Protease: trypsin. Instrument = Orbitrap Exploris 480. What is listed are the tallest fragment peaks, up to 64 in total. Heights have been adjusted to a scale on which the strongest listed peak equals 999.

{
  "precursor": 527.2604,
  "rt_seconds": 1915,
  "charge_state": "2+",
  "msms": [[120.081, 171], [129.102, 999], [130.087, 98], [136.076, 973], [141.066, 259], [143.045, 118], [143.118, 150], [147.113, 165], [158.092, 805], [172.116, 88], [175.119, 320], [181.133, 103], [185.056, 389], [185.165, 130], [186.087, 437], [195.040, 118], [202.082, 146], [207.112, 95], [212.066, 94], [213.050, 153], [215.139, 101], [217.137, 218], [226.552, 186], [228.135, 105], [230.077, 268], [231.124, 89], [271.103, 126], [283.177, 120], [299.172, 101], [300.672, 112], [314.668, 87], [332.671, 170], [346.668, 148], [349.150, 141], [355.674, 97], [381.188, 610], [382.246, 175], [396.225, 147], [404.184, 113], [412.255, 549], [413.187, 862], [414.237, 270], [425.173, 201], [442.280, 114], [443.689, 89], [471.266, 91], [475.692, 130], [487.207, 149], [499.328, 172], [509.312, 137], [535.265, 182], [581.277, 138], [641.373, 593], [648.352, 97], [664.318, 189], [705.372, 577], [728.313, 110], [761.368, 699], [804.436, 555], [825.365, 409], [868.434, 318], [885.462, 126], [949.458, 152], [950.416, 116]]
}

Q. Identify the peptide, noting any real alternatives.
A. NAYGLNM[Oxidation]VR, confident, 99%

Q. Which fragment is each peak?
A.
* 136.08 = imm(Y)
* 158.09 = a2+
* 175.12 = y1+
* 186.09 = b2+
* 349.15 = b3+
* 471.27 = y4-CH4SO+
* 535.27 = y4+
* 641.37 = y6-CH4SO+
* 648.35 = y5+
* 705.37 = y6+
* 804.44 = y7-CH4SO+
* 868.43 = y7+